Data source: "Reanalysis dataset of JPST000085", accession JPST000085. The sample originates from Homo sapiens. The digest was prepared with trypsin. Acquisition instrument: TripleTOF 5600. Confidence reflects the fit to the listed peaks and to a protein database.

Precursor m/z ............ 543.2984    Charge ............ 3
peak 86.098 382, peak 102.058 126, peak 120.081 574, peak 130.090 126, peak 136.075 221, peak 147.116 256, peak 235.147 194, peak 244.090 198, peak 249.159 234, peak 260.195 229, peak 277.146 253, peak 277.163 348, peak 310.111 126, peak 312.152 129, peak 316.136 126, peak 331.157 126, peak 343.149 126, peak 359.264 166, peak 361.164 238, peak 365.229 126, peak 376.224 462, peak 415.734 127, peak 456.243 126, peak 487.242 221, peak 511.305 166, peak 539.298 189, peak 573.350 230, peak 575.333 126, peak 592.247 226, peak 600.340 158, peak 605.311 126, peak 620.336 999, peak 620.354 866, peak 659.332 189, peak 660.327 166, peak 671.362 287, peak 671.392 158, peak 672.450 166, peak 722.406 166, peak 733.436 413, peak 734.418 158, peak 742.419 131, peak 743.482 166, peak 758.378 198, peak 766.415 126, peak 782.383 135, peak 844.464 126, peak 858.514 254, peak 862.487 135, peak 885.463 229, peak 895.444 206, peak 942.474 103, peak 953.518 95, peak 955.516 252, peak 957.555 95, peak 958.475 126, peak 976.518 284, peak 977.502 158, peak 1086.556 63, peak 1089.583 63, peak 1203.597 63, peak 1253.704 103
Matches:
1. LYVYINELC[+57.0215]TVLK | 0.99
Mods: carbamidomethylation on C9; Calculated mass: 1626.8691 Da; Mass error: +2.6 ppm; Protein's organism: Homo sapiens; Measured neutral mass: 1626.873 Da; Residues whose order the peaks leave open: L1-V3, C9-T10, L12-K13
Peak labels:
peak 86.098 382 "imm. L/I", peak 102.058 126 "unassigned", peak 120.081 574 "unassigned", peak 130.090 126 "unassigned", peak 136.075 221 "imm. Y", peak 147.116 256 "unassigned", peak 235.147 194 "unassigned", peak 244.090 198 "unassigned", peak 249.159 234 "a2", peak 260.195 229 "y2", peak 277.146 253 "unassigned", peak 277.163 348 "unassigned", peak 310.111 126 "unassigned", peak 312.152 129 "unassigned", peak 316.136 126 "unassigned", peak 331.157 126 "unassigned", peak 343.149 126 "unassigned", peak 359.264 166 "y3", peak 361.164 238 "unassigned", peak 365.229 126 "unassigned", peak 376.224 462 "b3", peak 415.734 127 "unassigned", peak 456.243 126 "unassigned", peak 487.242 221 "unassigned", peak 511.305 166 "unassigned", peak 539.298 189 "unassigned", peak 573.350 230 "unassigned", peak 575.333 126 "unassigned", peak 592.247 226 "unassigned", peak 600.340 158 "unassigned", peak 605.311 126 "unassigned", peak 620.336 999 "y5", peak 620.354 866 "unassigned", peak 659.332 189 "unassigned", peak 660.327 166 "unassigned", peak 671.362 287 "unassigned", peak 671.392 158 "unassigned", peak 672.450 166 "unassigned", peak 722.406 166 "unassigned", peak 733.436 413 "y6", peak 734.418 158 "unassigned", peak 742.419 131 "unassigned", peak 743.482 166 "unassigned", peak 758.378 198 "unassigned", peak 766.415 126 "b6", peak 782.383 135 "unassigned", peak 844.464 126 "y7-H2O", peak 858.514 254 "unassigned", peak 862.487 135 "y7", peak 885.463 229 "unassigned", peak 895.444 206 "b7", peak 942.474 103 "unassigned", peak 953.518 95 "unassigned", peak 955.516 252 "unassigned", peak 957.555 95 "unassigned", peak 958.475 126 "unassigned", peak 976.518 284 "y8", peak 977.502 158 "unassigned", peak 1086.556 63 "unassigned", peak 1089.583 63 "y9", peak 1203.597 63 "unassigned", peak 1253.704 103 "unassigned"